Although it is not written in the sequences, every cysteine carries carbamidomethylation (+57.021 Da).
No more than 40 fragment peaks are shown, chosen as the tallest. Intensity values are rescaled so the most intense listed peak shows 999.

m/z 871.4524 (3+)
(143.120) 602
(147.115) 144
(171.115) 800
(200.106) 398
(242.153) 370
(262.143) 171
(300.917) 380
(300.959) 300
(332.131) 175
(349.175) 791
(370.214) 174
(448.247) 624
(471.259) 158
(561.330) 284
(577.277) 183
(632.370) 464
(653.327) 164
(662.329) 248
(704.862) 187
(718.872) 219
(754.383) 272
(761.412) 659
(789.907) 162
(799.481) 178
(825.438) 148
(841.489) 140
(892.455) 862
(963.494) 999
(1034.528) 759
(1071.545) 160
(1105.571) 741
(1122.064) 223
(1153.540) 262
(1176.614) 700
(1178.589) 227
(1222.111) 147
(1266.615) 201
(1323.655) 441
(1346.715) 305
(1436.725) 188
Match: GLAQTVDMAHEIGIAAAAMEAIVSDK, confident
Modified residues: none | Molecular formula: C111H186N30O38S2 | Precursor error: +14.1 ppm | Explained intensity: 89% | Backbone bonds with an ion: 19 of 25 | Organism: Carnobacterium maltaromaticum | Precursor neutral mass: 2611.335 Da
Labelled peaks: y9 (963.494) | y8 (892.455) | b2 (171.115) | y3 (349.175) | y10 (1034.528) | y11 (1105.571) | y12 (1176.614) | y7 (761.412) | y4 (448.247) | a2 (143.120) | y6 (632.370) | b13 (1323.655) | int(AQ) (200.106) | b3 (242.153) | y14 (1346.715) | y5 (561.330) | b15(2+) (754.383) | b11 (1153.540) | b13(2+) (662.329) | y22(2+) (1122.064) | b14(2+) (718.872) | b12 (1266.615) | b14 (1436.725) | b11(2+) (577.277) | int(AME) (332.131) | b4 (370.214) | y2 (262.143) | b13-H2O(2+) (653.327) | b16(2+) (789.907) | y21(2+) (1071.545) | b5 (471.259) | b17(2+) (825.438) | y1 (147.115)

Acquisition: Experimental condition: material: bacterial cells; medium: meat simulation medium; time: exponential growth phase. Proteins were proteolysed with trypsin. Spectra were acquired by HCD fragmentation; the instrument was Q Exactive HF-X.